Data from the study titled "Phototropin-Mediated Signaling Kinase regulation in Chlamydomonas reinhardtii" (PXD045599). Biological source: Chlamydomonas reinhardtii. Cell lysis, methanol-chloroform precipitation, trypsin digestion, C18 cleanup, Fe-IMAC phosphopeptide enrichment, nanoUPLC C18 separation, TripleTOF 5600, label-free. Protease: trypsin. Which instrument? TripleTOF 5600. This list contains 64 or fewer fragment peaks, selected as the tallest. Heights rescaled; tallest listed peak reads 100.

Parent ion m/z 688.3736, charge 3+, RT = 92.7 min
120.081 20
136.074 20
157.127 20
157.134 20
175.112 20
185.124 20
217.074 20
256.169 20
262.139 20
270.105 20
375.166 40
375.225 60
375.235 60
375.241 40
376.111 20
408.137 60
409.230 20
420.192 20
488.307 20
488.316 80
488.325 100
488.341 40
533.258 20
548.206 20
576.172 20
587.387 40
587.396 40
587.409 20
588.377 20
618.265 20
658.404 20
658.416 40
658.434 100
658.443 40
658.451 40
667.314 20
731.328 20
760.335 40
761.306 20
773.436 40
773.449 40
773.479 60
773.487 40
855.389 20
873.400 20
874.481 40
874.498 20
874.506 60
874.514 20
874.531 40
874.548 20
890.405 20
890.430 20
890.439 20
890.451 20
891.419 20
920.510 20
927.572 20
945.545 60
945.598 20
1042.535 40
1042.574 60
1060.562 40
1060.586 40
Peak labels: 375.24 is y3, 488.32 is y4, 587.39 is y5, 658.42 is y6, 773.45 is y7, 874.50 is y8, 945.55 is y9, 1060.56 is y10, 256.17 is b3, 890.43 is b8, 1042.54 is y10-18, 873.40 is b8-17, 157.13 is a2, 408.14 is YDE internal, 136.07 is imm(Y)
Suggested sequence: AIANYDEILDATDAVLISR
Match confidence: very high
Formula: C90H147N23O32
Precursor error: +19.7 ppm
Source protein: Pyruvate kinase (CHLRE_03g144847v5, A0A2K3DV78)
Residues: 997-1015
Measured neutral mass: 2062.099 Da
Residues whose order the peaks leave open: A1-A3, N4-I8, I17-R19